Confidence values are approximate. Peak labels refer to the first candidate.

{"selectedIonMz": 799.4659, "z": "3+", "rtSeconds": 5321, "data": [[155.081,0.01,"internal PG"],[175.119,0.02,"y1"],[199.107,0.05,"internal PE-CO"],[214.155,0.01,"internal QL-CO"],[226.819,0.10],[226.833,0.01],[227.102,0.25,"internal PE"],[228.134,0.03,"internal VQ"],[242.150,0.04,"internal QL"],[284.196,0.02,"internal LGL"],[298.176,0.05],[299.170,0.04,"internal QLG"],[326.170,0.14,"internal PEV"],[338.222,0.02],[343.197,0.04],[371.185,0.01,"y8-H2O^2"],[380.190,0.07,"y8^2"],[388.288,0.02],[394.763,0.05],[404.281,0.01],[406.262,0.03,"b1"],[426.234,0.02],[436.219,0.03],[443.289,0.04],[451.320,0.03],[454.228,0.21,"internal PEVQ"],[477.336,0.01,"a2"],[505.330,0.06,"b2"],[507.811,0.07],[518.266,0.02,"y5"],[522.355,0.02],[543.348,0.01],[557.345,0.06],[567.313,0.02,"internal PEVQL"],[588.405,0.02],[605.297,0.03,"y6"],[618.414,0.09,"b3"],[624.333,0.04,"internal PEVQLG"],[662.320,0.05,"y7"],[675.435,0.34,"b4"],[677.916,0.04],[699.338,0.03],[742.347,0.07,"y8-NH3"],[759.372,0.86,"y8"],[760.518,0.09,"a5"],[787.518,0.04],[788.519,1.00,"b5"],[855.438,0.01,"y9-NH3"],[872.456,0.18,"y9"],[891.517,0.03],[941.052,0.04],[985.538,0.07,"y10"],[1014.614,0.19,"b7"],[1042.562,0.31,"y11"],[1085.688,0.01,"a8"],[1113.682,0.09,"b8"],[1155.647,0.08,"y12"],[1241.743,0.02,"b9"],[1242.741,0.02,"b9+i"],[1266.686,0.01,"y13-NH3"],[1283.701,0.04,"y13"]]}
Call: (+304.21)-TVLGLPEVQLGLLPGSGGTQR, high
Mods: a TMTpro tag on the N-terminus; Chemical formula: C100[13C]7H183N27[15N]2O32; Calculated mass: 2395.3759 Da; Matched intensity: 86%; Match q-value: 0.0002; Measured neutral mass: 2395.376 Da; Residues whose order the peaks leave open: P6-E7, G17-Q20

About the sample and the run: For digestion, trypsin was used. Acquired on Orbitrap Fusion Lumos.